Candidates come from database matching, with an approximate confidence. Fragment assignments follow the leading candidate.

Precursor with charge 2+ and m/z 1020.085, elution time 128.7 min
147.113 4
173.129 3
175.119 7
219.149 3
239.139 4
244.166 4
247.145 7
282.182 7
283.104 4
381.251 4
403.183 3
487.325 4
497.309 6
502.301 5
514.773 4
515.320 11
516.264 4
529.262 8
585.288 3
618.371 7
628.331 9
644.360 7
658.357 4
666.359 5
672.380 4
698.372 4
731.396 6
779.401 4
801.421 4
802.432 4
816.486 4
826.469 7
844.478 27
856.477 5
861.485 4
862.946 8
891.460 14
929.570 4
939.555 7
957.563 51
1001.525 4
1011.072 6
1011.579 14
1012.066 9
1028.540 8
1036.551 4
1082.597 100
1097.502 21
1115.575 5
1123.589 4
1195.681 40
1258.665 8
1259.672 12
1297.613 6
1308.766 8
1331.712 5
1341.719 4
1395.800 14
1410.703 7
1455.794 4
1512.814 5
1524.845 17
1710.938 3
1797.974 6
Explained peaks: {"175.119": "y1", "282.182": "int. IPA", "403.183": "int. SSVQ(deam)", "487.325": "a5", "497.309": "b5-H2O", "515.320": "b5", "644.360": "b6", "672.380": "y6", "731.396": "b7", "801.421": "y7", "802.432": "y7 13C", "816.486": "a8", "826.469": "b8-H2O", "844.478": "b8", "929.570": "a9", "939.555": "b9-H2O", "957.563": "b9", "1011.072": "precursor-H2O²⁺", "1011.579": "precursor-H2O²⁺ 13C", "1082.597": "y10", "1195.681": "y11", "1308.766": "y12", "1395.800": "y13", "1524.845": "y14", "1710.938": "y16", "1797.974": "y17"}
Peptide candidates:
1. KISSVQ(deam)SIIPALELANAQR [99%]
PTMs: deamidation on Q6
Share of listed intensity explained: 62%
Backbone bonds with an ion: 10 of 18
Observed mass: 2038.155 Da

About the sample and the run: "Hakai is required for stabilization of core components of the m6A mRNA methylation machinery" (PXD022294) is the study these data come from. The sample was prepared from Drosophila melanogaster. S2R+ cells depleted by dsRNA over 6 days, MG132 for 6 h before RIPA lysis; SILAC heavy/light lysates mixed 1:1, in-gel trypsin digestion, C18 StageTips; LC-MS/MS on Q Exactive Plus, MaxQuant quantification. Recorded for this sample: strain: S2R+; material: cells; silac mix: Hakai knockdown (heavy) vs lacZ control knockdown (light), forward. Digestion enzyme: trypsin. Spectra were acquired by HCD fragmentation; the instrument was Q Exactive Plus.